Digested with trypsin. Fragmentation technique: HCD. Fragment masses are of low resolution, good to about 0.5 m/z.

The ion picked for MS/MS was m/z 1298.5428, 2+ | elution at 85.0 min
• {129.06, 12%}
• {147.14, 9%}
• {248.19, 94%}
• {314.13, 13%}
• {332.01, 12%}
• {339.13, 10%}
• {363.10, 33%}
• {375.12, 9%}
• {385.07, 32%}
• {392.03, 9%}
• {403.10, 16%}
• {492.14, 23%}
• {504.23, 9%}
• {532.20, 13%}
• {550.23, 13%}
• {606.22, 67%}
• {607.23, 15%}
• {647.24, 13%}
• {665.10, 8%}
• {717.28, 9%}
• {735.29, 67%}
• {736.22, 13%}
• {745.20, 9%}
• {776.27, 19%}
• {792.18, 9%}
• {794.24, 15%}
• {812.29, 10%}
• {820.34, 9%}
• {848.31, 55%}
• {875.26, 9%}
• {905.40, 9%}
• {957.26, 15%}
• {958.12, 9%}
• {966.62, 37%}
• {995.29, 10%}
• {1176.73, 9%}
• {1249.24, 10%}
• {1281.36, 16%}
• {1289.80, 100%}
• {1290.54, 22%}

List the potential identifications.
EDSAFDEYC(cam)NKNQFLENEDTK
Confidence: secure, 99%

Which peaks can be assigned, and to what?
prec-H2O++	1289.80
y2	248.19
y6	735.29
y5	606.22
y7	848.31
y15++	966.62
y3	363.10
b4-H2O	385.07
y4	492.14
b7-H2O	776.27
b4	403.10
b7	794.24
y5 isotope	607.23
b8	957.26
y6 isotope	736.22
b3-H2O	314.13
b5-H2O	532.20
b6-H2O	647.24
b5	550.23
b3	332.01
y1-H2O	129.06
y8	995.29
b8 isotope	958.12
y19++	1176.73
y1	147.14
y13++	820.34
a4	375.12
y6-H2O	717.28
b6	665.10

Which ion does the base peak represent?
The peak at m/z 1289.80 is prec-H2O++: the whole peptide after loss of water.